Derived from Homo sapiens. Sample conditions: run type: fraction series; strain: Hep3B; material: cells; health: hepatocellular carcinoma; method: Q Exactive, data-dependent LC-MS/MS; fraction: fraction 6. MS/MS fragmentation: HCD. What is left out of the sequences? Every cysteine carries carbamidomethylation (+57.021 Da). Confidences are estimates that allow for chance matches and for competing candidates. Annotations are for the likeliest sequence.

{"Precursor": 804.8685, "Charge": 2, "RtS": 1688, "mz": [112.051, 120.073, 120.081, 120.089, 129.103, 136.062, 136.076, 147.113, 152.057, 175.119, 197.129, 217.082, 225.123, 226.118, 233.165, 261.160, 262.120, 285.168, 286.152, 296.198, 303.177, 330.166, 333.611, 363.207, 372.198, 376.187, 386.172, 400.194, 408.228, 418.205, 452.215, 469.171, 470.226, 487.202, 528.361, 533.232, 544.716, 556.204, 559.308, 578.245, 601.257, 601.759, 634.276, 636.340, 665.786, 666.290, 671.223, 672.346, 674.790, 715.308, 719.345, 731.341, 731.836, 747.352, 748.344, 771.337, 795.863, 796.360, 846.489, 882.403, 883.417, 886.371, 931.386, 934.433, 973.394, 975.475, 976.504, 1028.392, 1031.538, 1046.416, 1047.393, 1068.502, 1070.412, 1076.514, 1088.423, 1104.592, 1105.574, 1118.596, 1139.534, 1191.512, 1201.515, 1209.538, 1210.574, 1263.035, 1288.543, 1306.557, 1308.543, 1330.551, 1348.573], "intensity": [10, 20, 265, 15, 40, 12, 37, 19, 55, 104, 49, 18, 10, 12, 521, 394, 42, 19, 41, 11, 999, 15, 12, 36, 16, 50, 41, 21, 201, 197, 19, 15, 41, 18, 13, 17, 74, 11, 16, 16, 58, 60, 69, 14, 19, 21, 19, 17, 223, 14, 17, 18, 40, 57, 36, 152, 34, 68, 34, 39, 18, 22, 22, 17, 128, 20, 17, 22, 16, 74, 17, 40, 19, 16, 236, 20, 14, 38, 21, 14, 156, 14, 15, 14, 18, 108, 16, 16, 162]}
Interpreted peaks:
y1	175.119
y2	303.177
y3	418.205
y4	533.232
y5	634.276
y6	771.337
y6++	386.172
y7	886.371
y8	973.394
y8++	487.202
y9	1088.423
y9++	544.716
y10	1201.515
y10++	601.257
y11	1348.573
y11++	674.790
y12++	731.341
b2	261.160
b3	408.228
b5	636.340
b9	1076.514
b11	1306.557
y2-H2O	285.168
y2-NH3	286.152
y3-H2O	400.194
y9-H2O	1070.412
y11-H2O++	665.786
b11-H2O	1288.543
a2	233.165
p-H2O++	795.863
p-NH3++	796.360
internal TD	217.082
internal FID	376.187
internal DHTD	469.171
imm. F	120.081
y10++ isotope	601.759
y11-H2O++ isotope	666.290
Potential peptides:
- FIFIDSDHTDN[Deamidated]QR | 99%
Calculated mass: 1607.7216 Da | Precursor mass error: +0.5 ppm | Share of listed intensity explained: 79% | From protein: Protein disulfide-isomerase (P4HB, P07237) | Measured neutral mass: 1607.722 Da